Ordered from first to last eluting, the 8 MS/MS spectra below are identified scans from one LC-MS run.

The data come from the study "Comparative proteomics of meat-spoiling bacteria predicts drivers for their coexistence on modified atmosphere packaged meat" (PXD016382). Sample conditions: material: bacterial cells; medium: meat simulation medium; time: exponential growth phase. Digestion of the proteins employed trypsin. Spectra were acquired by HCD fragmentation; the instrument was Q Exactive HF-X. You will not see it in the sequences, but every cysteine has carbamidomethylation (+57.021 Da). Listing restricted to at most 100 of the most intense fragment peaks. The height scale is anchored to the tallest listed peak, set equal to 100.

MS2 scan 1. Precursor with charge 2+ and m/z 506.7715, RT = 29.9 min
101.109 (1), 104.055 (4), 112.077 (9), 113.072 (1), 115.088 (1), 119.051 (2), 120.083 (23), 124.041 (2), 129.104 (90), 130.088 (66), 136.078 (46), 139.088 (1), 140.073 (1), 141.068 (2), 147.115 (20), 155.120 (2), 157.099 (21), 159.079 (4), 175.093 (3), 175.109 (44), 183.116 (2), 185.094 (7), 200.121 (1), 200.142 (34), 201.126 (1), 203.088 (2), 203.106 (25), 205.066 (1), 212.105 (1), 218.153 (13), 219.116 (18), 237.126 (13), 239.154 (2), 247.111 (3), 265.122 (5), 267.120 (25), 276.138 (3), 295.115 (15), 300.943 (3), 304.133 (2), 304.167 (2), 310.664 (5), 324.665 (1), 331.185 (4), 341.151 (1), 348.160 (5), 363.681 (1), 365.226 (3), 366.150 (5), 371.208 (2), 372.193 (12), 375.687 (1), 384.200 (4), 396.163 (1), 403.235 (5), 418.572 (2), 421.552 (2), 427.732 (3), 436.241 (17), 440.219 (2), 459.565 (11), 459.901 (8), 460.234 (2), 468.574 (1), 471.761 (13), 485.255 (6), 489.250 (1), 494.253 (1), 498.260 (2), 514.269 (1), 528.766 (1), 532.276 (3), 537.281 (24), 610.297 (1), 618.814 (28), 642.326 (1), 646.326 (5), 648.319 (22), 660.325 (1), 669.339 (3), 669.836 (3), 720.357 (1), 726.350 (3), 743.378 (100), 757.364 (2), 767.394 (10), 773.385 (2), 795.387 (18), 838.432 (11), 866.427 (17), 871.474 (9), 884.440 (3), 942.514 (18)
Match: VRDNYFAK - 99%
Peak labels: {"y1": 147.12, "y2": 218.15, "y3": 365.23, "y5": 642.33, "y6": 757.36, "b3": 371.21, "b4": 485.26, "b5": 648.32, "b5²⁺": 324.67, "b6": 795.39, "b7": 866.43, "y1-H2O": 129.10, "y1-NH3": 130.09, "y2-H2O": 200.14, "y2-NH3": 201.13, "b2-NH3": 239.15, "a6": 767.39, "a7": 838.43, "precursor-NH3²⁺": 498.26, "imm. K": 101.11, "imm. F": 120.08, "imm. Y": 136.08}

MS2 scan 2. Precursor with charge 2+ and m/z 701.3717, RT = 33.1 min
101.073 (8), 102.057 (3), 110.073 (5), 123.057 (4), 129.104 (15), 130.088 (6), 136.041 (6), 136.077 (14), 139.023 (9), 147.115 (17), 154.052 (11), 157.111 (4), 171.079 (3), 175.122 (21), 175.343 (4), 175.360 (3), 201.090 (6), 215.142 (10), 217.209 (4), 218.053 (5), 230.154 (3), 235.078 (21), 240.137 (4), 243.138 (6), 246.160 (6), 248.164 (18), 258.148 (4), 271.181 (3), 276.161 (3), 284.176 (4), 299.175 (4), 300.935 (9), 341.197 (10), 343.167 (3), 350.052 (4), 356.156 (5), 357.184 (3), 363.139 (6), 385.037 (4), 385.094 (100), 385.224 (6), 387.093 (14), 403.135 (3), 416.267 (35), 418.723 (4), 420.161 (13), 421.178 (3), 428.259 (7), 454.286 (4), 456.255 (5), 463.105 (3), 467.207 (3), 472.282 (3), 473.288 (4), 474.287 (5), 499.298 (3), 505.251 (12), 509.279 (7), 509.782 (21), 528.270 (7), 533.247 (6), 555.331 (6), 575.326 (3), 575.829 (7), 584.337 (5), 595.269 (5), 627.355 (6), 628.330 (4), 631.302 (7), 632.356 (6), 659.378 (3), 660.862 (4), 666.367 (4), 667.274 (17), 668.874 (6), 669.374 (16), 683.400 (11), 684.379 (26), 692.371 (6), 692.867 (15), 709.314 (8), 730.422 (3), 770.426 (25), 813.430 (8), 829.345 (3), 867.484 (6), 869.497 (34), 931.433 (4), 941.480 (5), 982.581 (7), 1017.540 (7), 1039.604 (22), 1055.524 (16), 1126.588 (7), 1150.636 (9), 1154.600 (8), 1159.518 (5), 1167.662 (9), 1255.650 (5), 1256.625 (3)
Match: SM(ox)QGIVSQTIGHK - 99%
Peak labels: {"y1": 147.12, "y2": 284.18, "y3": 341.20, "y4": 454.29, "y5": 555.33, "y6": 683.40, "y7": 770.43, "y8": 869.50, "y9": 982.58, "y10": 1039.60, "y11": 1167.66, "y11²⁺": 584.34, "b2": 235.08, "b3": 363.14, "b4": 420.16, "b5": 533.25, "y1-H2O": 129.10, "y1-NH3": 130.09, "y6-NH3": 666.37, "y11-NH3": 1150.64, "y11-H2O²⁺": 575.33, "b2-CH4SO": 171.08, "b4-NH3": 403.14, "b9-NH3": 931.43, "a5": 505.25, "precursor-CH4SO²⁺": 669.37, "precursor-H2O²⁺": 692.37, "QGI internal": 299.18, "IVSQ internal": 428.26, "imm. Q": 101.07, "imm. H": 110.07}
Likely co-fragmented peptide: RIDIEGEQNVTK/2 at m/z 701.38, with y2 248.16, b3 385.22, b5 627.36, b6 684.38, b8 941.48, y9 1017.54, b9 1055.52, b10 1154.60, b11 1255.65

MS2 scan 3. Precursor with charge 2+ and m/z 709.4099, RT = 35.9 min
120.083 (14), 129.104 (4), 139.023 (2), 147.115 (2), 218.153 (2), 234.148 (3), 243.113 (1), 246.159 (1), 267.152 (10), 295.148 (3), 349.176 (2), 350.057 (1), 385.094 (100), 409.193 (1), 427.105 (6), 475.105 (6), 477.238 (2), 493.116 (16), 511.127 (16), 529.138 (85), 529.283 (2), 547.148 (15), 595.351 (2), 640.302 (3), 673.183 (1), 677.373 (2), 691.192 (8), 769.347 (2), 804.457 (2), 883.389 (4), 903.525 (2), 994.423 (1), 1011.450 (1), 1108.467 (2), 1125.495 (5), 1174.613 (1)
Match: LDTGKVTGTVEVAK - 90%
Peak labels: {"y1": 147.12, "y2": 218.15, "y8": 804.46, "y9": 903.53, "y12²⁺": 595.35, "y1-H2O": 129.10}
Likely co-fragmented peptide: FFNQNEYQDSK/2 at m/z 710.32, with y2 234.15, b2 295.15, y3 349.18, b3 409.19, y4 477.24, y5 640.30, y6 769.35, y7 883.39, y8 1011.45, y9 1125.50

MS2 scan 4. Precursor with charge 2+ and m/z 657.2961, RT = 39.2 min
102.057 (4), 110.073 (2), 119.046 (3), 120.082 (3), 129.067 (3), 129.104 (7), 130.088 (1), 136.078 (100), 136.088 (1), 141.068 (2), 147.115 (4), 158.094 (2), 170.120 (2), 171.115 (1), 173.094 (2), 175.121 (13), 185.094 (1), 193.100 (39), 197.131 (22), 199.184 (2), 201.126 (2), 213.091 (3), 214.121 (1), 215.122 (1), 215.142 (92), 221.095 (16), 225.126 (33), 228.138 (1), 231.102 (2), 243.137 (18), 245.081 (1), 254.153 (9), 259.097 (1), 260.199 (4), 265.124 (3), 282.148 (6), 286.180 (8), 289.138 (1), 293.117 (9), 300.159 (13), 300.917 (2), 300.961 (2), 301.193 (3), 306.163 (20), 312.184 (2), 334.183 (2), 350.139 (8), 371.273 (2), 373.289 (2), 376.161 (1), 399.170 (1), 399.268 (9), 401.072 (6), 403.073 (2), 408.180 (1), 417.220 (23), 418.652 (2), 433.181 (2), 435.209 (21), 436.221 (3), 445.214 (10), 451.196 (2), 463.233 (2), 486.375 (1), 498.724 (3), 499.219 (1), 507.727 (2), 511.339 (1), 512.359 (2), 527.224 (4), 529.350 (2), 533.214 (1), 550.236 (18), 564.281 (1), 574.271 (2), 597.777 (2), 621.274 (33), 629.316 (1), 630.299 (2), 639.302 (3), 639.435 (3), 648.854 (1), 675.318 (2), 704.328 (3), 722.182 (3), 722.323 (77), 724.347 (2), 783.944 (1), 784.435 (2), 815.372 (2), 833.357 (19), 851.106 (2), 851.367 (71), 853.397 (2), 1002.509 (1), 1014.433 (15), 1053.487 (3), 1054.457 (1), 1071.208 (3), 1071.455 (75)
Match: ELGYETADEMR - 99%
Peak labels: {"y1": 175.12, "y2": 306.16, "y3": 435.21, "y4": 550.24, "y5": 621.27, "y6": 722.32, "y7": 851.37, "y8": 1014.43, "y9": 1071.46, "b2": 243.14, "b3": 300.16, "y1-NH3": 158.09, "y2-NH3": 289.14, "y4-NH3": 533.21, "y7-H2O": 833.36, "y9-H2O²⁺": 527.22, "b2-H2O": 225.13, "b3-H2O": 282.15, "b4-H2O": 445.21, "a1": 102.06, "a2": 215.14, "LG internal": 171.12, "TA internal": 173.09, "GY-CO internal": 193.10, "ET-H2O internal": 213.09, "GY internal": 221.10, "ET internal": 231.10, "DE internal": 245.08, "YE-CO internal": 265.12, "YE internal": 293.12, "LGY internal": 334.18, "GYE internal": 350.14, "imm. Y": 136.08}

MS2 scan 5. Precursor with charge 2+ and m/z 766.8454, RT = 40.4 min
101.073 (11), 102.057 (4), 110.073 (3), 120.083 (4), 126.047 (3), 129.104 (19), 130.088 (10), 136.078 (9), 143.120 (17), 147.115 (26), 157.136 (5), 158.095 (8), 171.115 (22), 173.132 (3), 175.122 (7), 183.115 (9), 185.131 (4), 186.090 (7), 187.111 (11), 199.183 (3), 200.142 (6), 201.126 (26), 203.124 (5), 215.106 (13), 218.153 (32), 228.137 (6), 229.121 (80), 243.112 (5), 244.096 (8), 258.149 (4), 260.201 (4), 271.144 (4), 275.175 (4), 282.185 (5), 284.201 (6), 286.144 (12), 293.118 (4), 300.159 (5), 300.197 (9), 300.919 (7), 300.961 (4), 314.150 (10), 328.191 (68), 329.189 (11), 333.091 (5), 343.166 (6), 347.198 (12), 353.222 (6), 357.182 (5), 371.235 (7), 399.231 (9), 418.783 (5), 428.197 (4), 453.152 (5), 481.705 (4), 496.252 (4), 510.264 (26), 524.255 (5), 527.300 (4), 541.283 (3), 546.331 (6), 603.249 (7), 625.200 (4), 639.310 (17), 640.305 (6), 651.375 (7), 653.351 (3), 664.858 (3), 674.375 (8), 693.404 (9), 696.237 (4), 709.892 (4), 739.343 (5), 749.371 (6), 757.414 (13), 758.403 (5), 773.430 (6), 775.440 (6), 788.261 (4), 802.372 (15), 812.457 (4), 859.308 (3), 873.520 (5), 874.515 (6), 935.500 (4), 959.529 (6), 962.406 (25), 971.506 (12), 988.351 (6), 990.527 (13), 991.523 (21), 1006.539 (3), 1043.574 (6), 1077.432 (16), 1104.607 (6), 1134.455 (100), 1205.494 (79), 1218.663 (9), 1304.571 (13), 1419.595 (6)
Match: LDVAGDCYEYEAK - 99%
Peak labels: {"y1": 147.12, "y2": 218.15, "y3": 347.20, "y4": 510.26, "y5": 639.31, "y6": 802.37, "y7": 962.41, "y7²⁺": 481.71, "y8": 1077.43, "y9": 1134.46, "y10": 1205.49, "y10²⁺": 603.25, "y11": 1304.57, "y12": 1419.60, "b2": 229.12, "b3": 328.19, "b4": 399.23, "y1-H2O": 129.10, "y1-NH3": 130.09, "y2-H2O": 200.14, "y3-H2O": 329.19, "a2": 201.13, "a3": 300.20, "a4": 371.24, "VA-CO internal": 143.12, "VA internal": 171.12, "DV-CO internal": 187.11, "DV internal": 215.11, "VAG internal": 228.14, "AGD internal": 244.10, "DVA internal": 286.14, "YE internal": 293.12, "GDC internal": 333.09, "DVAG internal": 343.17, "CYE internal": 453.15, "imm. E": 102.06, "imm. Y": 136.08}

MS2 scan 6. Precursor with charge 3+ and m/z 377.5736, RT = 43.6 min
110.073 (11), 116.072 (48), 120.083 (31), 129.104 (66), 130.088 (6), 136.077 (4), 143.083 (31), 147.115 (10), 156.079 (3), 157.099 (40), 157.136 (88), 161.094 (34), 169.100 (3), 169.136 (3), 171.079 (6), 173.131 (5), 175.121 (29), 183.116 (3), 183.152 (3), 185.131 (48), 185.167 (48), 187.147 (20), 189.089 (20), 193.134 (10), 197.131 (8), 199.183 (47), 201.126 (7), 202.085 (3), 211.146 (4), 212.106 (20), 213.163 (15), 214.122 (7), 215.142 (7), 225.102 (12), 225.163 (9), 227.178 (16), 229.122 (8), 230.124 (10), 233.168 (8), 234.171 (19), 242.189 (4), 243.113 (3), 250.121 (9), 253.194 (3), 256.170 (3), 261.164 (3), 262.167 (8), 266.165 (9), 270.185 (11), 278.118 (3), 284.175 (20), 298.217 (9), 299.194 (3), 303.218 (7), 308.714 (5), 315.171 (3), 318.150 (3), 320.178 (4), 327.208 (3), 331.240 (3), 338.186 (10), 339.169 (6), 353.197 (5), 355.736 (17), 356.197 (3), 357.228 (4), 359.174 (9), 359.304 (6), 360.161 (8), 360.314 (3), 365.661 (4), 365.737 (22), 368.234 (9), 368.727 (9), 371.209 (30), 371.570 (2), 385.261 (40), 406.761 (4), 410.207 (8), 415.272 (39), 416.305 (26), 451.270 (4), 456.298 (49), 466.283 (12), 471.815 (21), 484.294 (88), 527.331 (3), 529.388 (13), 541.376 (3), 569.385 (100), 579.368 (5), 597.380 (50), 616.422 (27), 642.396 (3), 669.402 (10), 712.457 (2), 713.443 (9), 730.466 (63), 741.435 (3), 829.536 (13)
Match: STLVNSILKR - 99%
Peak labels: {"y1": 175.12, "y2": 303.22, "y3": 416.31, "y4": 529.39, "y5": 616.42, "y5²⁺": 308.71, "y6": 730.47, "y6²⁺": 365.74, "y7": 829.54, "y7²⁺": 415.27, "y8²⁺": 471.82, "b2": 189.09, "y6-H2O": 712.46, "y6-NH3": 713.44, "y6-NH3²⁺": 357.23, "y7-NH3²⁺": 406.76, "b2-H2O": 171.08, "a2": 161.09, "precursor-H2O³⁺": 371.57, "NSI internal": 315.17, "LVN internal": 327.21}
Likely co-fragmented peptide: ALLAPIR/2 at m/z 377.26, with b2 185.13, b3 298.22, y3 385.26, y4 456.30, y5 569.39

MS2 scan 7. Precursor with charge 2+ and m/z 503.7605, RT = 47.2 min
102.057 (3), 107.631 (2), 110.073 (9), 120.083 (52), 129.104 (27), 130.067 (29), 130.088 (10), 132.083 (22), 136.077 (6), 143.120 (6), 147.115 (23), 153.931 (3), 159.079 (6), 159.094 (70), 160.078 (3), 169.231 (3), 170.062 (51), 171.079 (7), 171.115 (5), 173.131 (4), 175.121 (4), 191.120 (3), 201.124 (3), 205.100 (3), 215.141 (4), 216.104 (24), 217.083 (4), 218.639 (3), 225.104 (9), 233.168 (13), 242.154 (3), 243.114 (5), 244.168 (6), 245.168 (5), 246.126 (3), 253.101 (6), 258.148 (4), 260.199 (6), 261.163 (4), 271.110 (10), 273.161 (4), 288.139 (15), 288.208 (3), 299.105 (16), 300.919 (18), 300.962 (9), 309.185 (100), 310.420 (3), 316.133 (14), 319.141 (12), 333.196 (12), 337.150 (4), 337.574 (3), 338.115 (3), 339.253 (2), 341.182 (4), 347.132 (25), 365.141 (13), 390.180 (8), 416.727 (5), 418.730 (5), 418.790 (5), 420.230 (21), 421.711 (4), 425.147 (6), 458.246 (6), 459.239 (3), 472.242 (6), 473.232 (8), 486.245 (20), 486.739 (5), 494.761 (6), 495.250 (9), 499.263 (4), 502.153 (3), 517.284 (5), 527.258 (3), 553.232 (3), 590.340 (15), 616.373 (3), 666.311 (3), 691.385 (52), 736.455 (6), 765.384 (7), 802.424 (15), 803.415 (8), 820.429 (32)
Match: WETGISWK - 99%
Peak labels: {"y1": 147.12, "y2": 333.20, "y3": 420.23, "y5": 590.34, "y6": 691.39, "y7": 820.43, "b2": 316.13, "y1-H2O": 129.10, "y1-NH3": 130.09, "y7-H2O": 802.42, "a2": 288.14, "precursor-NH3²⁺": 495.25, "GIS internal": 258.15, "imm. E": 102.06, "imm. W": 159.09}

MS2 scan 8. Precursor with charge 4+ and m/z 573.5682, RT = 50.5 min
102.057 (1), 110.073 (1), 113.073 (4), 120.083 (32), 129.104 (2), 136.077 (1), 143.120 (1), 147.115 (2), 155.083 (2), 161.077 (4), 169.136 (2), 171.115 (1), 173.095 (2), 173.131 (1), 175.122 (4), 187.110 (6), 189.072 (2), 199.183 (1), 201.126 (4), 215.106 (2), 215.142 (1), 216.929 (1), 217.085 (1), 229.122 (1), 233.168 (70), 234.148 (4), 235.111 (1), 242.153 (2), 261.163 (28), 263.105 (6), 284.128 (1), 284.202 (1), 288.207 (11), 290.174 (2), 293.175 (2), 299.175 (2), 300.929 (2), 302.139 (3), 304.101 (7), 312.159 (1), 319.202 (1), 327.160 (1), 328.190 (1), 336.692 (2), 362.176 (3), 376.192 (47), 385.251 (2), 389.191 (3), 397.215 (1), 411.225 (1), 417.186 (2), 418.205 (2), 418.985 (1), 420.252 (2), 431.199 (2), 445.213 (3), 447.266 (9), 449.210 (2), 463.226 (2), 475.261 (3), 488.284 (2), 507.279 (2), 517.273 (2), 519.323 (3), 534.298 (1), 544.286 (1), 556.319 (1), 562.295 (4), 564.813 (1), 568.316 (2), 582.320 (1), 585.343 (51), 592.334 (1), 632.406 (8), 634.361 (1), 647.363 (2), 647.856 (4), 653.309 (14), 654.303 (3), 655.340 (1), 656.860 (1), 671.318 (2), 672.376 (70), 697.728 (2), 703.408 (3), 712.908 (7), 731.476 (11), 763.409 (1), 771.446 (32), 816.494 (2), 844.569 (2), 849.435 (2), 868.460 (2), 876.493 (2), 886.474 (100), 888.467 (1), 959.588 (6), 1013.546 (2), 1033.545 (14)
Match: EAAERNPVIQGIHLEGPFVSK - 90%
Peak labels: {"y1": 147.12, "y2": 234.15, "y6": 634.36, "y7": 763.41, "y8": 876.49, "y9": 1013.55, "y9²⁺": 507.28, "y11²⁺": 592.33, "y13²⁺": 712.91, "y19³⁺": 697.73, "b6": 671.32, "y1-H2O": 129.10, "y12-H2O²⁺": 647.36, "y12-NH3²⁺": 647.86, "b6-H2O": 653.31, "b6-H2O²⁺": 327.16, "b8-H2O": 849.44, "a1": 102.06, "a2": 173.10, "imm. H": 110.07, "imm. F": 120.08}
Likely co-fragmented peptide: LFDVSPAEIR/2 at m/z 573.82, with y1 175.12, b2 261.16, y2 288.21, b3 376.19, b4 475.26, b5 562.30, y5 585.34, y6 672.38, y7 771.45, y8 886.47, y9 1033.55